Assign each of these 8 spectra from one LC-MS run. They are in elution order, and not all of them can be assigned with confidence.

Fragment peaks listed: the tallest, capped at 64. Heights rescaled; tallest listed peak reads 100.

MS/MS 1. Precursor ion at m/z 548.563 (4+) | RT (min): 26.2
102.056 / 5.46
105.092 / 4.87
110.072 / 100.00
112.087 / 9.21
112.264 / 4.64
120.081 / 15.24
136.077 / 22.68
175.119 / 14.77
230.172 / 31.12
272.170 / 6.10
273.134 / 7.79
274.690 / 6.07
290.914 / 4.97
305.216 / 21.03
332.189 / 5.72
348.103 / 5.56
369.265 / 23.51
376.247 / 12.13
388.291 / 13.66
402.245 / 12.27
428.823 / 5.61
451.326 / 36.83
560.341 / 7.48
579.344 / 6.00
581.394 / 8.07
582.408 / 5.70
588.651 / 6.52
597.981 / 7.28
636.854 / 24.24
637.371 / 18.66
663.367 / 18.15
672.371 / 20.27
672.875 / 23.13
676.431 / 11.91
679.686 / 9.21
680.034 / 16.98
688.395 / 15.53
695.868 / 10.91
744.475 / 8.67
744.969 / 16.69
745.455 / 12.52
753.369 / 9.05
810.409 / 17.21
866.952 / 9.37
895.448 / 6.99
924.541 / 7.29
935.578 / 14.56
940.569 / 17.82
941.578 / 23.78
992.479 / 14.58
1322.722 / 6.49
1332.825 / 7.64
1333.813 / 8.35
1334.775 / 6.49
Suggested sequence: none found

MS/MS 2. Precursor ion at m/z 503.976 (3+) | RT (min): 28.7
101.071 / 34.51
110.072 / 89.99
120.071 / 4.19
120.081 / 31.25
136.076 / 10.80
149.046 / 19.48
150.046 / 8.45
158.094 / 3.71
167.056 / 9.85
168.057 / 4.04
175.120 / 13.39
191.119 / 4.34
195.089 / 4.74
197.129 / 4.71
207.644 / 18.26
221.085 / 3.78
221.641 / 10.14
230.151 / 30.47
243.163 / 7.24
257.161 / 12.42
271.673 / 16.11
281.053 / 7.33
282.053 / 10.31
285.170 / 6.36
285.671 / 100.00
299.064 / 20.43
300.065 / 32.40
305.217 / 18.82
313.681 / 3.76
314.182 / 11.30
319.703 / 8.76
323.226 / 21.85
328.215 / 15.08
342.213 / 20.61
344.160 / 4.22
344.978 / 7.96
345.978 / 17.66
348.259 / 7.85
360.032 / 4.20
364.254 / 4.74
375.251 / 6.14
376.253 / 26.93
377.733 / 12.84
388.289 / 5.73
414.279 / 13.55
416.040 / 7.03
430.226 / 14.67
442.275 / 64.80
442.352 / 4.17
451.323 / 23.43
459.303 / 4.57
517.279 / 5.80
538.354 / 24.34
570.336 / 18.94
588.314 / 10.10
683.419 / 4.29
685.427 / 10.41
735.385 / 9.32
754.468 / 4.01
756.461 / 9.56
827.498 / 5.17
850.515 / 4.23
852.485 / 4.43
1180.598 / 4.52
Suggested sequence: (tmtpro)-HQLAAFSK(tmtpro)
Estimated confidence: probable
Other contenders: -
Theoretical neutral mass: 1508.8960 Da; Protein: Talin-2 (Tln2, Q71LX4); Order not fixed by the main ion series: none
Marked peaks:
imm Q 101.07
imm H 110.07
imm F 120.08
b1++ 221.64
b2++ 285.67
intact tag 305.22
b3++ 342.21
b4++ 377.73
a1 414.28
b1 442.28
y1 451.32
y2 538.35
b2 570.34
b3 683.42
y3 685.43
y4 756.46
y5 827.50

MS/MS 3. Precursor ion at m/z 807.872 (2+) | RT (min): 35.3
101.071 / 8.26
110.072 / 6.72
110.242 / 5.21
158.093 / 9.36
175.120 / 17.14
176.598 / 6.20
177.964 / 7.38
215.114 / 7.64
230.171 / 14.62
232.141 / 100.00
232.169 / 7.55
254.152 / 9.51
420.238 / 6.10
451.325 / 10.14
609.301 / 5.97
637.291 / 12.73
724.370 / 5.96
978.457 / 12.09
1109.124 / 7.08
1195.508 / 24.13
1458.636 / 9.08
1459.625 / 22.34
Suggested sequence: no peptide assigned

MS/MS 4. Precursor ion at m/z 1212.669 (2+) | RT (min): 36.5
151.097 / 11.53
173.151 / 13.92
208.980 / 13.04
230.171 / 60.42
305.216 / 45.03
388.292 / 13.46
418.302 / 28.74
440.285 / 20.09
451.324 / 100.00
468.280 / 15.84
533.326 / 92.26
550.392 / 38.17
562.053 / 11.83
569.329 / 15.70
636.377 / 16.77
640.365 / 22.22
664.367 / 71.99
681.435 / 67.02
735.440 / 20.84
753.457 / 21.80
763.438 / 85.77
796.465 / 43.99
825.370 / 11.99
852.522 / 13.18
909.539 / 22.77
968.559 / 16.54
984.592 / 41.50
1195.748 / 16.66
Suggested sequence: no reliable match

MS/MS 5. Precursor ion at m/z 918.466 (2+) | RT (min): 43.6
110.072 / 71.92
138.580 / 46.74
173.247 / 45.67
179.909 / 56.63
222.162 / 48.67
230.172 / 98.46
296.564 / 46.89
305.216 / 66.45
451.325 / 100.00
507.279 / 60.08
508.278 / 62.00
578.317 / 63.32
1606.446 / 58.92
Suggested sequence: no confident match

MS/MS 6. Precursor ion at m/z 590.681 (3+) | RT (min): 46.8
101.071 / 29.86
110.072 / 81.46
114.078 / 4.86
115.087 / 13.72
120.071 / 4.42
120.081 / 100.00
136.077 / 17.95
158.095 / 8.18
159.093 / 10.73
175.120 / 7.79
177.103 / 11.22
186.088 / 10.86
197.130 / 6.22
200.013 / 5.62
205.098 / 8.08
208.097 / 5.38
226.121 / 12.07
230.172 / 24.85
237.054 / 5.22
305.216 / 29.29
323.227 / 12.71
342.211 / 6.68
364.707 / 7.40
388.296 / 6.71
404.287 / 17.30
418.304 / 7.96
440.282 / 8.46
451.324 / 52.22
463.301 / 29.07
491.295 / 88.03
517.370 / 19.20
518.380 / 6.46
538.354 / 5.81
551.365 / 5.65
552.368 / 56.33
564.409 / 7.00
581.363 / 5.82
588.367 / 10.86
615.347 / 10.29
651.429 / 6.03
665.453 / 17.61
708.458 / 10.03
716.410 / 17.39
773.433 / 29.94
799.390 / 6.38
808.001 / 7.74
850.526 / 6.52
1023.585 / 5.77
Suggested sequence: not identified

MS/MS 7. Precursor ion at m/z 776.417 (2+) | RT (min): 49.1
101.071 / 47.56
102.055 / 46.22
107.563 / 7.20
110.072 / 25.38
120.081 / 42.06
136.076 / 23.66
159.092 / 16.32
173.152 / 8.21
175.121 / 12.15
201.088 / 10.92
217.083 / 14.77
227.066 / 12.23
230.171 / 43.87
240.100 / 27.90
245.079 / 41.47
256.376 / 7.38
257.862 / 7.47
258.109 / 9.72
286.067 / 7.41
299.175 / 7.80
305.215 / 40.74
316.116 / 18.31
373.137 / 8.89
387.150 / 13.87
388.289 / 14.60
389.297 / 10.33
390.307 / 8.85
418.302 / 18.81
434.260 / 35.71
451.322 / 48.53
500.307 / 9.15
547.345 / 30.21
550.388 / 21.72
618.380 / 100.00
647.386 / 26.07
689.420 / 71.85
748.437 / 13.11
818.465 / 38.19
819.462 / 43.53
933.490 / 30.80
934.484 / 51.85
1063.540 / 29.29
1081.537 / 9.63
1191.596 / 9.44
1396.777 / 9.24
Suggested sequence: not identified

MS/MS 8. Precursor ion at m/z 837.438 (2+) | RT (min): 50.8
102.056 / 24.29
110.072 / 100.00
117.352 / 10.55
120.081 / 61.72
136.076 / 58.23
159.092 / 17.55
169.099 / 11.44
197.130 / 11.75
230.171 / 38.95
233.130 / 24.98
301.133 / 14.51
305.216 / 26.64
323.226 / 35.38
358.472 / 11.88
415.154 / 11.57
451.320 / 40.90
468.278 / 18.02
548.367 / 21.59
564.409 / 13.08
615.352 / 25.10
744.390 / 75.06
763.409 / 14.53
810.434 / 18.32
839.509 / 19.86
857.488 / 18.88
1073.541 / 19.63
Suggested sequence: no peptide assigned

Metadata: The sample comes from Mus musculus. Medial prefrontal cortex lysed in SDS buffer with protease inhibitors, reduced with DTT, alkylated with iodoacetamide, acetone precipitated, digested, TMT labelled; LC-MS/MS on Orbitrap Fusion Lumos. enzyme=trypsin. The experiment used Orbitrap Fusion Lumos as its mass spectrometer.